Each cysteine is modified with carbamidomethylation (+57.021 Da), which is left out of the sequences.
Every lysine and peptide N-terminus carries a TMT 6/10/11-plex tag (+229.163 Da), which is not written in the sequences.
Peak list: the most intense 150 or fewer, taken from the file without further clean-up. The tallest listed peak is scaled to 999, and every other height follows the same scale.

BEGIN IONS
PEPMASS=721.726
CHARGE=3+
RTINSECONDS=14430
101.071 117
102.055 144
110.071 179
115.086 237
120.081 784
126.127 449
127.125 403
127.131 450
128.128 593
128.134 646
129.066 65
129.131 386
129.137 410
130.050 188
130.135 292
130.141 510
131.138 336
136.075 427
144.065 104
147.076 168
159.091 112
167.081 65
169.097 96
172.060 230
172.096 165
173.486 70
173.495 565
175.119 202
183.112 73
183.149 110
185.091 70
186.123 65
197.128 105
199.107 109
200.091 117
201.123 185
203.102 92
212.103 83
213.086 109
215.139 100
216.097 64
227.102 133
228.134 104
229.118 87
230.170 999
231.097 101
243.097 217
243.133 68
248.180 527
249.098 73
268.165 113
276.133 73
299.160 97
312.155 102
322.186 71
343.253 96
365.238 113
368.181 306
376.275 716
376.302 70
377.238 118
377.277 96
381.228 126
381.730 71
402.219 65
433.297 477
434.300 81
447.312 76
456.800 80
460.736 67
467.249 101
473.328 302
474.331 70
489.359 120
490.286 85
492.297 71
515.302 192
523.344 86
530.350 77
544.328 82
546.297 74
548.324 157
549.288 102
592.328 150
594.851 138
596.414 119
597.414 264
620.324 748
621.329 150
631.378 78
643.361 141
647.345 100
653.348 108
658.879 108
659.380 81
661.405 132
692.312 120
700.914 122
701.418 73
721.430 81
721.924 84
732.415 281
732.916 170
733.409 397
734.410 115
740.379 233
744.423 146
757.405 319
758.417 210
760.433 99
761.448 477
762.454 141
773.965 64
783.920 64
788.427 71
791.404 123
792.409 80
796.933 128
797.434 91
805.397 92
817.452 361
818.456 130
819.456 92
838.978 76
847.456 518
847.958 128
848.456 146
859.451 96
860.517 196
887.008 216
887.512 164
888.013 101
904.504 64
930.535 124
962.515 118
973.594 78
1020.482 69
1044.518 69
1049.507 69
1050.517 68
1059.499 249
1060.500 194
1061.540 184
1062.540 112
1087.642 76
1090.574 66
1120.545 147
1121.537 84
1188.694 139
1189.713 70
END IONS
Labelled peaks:
ion	m/z
y1	175.119
y5	546.297
y6	647.345
y7	760.433
y8	817.452
y9	930.535
b2	402.219
b3	515.302
b4	643.361
b5	757.405
b7	1049.507
b8	1120.545
b5-17	740.379
imm Q	101.071
imm E	102.055
imm Y	136.075
cleaved tag	230.170
reporter	126.127
reporter	127.125
reporter	127.131
reporter	128.128
reporter	128.134
reporter	129.131
reporter	129.137
reporter	130.135
reporter	130.141
reporter	131.138
y8 isotope	818.456
y8 2nd isotope	819.456
b7 isotope	1050.517
Assignment: DGLQNYEALLGLTNLSGR (0.90)
Mods: only the fixed ones | Monoisotopic mass: 2162.1534 Da | Intensity explained: 32% | Bond coverage: 12 of 17 | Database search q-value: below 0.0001 | Residues whose order the peaks leave open: D1-G2, Y6-E7, N14-G17

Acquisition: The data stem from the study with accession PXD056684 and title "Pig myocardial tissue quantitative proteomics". The sample analysed here came from Sus scrofa domesticus. Experimental condition: strain: Large White; material: myocardial tissue. Enzymatic digestion was performed using trypsin. The mass spectrometer used was Orbitrap Fusion, with HCD as the fragmentation method.